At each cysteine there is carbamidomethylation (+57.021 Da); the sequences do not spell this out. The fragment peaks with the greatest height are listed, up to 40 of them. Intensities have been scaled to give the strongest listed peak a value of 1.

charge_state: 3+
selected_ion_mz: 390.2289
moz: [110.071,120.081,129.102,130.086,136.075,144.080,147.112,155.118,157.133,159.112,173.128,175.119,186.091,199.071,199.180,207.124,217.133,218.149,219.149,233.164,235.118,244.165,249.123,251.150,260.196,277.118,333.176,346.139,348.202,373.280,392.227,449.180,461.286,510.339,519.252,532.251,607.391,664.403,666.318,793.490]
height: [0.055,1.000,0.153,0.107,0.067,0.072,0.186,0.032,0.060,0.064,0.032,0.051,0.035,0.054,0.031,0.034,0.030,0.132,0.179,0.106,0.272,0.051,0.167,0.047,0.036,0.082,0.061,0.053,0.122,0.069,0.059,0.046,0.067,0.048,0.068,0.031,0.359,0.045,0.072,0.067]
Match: VFESVPHLIK, firm
Modified residues: none | Monoisotopic mass: 1167.6652 Da | Backbone bonds with an ion: 6 of 9 | Precursor neutral mass: 1167.665 Da | Order not fixed by the main ion series: V1-E3, S4-V5
Fragment assignments:
immonium F	120.08
y5	607.39
internal-PH	235.12
y1	147.11
a2	219.15
internal-FE-CO	249.12
y1-H2O	129.10
internal-PHL	348.20
y1-NH3	130.09
internal-FE	277.12
y3	373.28
internal-PHLI	461.29
y7	793.49
immonium H	110.07
y4	510.34
internal-HL	251.15
y2	260.20
internal-PH-CO	207.12

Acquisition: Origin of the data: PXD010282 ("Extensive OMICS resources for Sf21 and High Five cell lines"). Organisms in this study: Spodoptera frugiperda and Trichoplusia ni. Conditions of this sample: strain: Sf21; material: cells; extract: tryptic peptides, high pH reversed-phase prefractionated; method: MaxQuant Andromeda peak list, HCD FTMS. Peptides were produced with trypsin as the protease. Where isotope peaks gave a fragment's charge, it was converted to its singly charged m/z.